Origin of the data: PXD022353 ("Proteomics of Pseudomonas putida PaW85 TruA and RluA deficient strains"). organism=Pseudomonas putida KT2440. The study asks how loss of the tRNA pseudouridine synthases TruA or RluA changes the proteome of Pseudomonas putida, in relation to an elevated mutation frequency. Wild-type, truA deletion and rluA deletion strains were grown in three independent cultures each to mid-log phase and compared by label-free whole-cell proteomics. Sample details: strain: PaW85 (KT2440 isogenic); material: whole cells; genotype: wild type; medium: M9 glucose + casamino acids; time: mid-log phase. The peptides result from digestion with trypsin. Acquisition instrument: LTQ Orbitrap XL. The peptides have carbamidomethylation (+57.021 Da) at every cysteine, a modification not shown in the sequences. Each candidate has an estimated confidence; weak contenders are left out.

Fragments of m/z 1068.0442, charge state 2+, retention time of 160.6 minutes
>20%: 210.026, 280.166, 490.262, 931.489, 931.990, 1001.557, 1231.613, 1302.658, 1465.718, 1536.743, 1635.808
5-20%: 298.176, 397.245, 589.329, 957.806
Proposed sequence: TTPSIVAYAN(+0.98)DGEILVGQSAK
Probability: 85%
Other possibilities: none
PTMs: deamidation on N10; Monoisotopic mass: 2134.0794 Da; Error: -2.6 ppm; Matched intensity: 80%; Backbone bonds with an ion: 8 of 20; From protein: Chaperone protein DnaK (dnaK, Q88DU2); Protein positions: 35-55; Protein's organism: Pseudomonas putida
Labelled peaks: 1302.658 y13, 1465.718 y14, 1231.613 y12, 490.262 y5, 1536.743 y15, 280.166 int. PSI-H2O, 1635.808 y16, 1001.557 y10, 298.176 int. PSI, 397.245 int. PSIV, 589.329 y6